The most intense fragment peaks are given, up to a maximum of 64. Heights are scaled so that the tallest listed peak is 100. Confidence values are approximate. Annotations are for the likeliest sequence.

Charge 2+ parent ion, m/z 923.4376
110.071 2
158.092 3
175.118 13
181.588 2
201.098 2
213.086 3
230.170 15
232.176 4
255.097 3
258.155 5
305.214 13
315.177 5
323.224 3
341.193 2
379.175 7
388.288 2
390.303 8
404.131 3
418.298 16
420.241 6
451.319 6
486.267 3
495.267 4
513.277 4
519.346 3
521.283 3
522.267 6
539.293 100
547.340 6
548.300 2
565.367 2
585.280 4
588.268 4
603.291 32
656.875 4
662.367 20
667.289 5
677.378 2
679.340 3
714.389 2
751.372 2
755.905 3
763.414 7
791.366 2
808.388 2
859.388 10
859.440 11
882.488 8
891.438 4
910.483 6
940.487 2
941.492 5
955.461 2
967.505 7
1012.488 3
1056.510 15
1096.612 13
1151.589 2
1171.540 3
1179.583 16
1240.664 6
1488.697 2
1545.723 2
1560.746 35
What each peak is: 175.118 = y1 +R | 667.289 = y5 | 418.298 = b1 +[TMTpro]-L | 547.340 = b2 +E | 662.367 = b3 +D | 763.414 = b4 +T | 910.483 = b5 +F | 967.505 = b6 +G | 1179.583 = b8 +PD | 158.092 = y1-NH3 | 258.155 = y2-CH4SO | 603.291 = y5-CH4SO | 390.303 = a1 | 519.346 = a2 | 882.488 = a5 | 1151.589 = a8 | 891.438 = prec-CH4SO++ | 305.214 = cleaved tag
Possible sequences:
1) [TMTpro]-LEDTFGPDPTM[Oxidation]M[Oxidation]R [near certain, 99%]
Mods: a TMTpro tag on the N-terminus, oxidation on M11 and oxidation on M12
Chemical formula: C72[13C]7H125N17[15N]2O27S2
Monoisotopic mass: 1844.8609 Da
Intensity explained: 35%
Cleavages seen: 8 of 12
Source protein: CCN family member 2 (Ccn2, P29268)
Organism: Mus musculus
Precursor neutral mass: 1844.861 Da
Residues whose order the peaks leave open: P7-D8, P9-M12

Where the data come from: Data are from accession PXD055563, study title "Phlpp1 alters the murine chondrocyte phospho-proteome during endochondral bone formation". The analysed material came from Mus musculus. The study asks whether the phosphatases Phlpp1 and Phlpp2 regulate endochondral ossification and how their loss changes chondrocyte signaling. Chondrocytes from wild type, Phlpp1-/-, Phlpp2-/- and Phlpp1/2 double knockout mice were profiled by TMTpro-multiplexed total and phospho-proteomics, alongside transcriptomics. The digesting enzyme was trypsin. Instrument of acquisition: Orbitrap Fusion Lumos.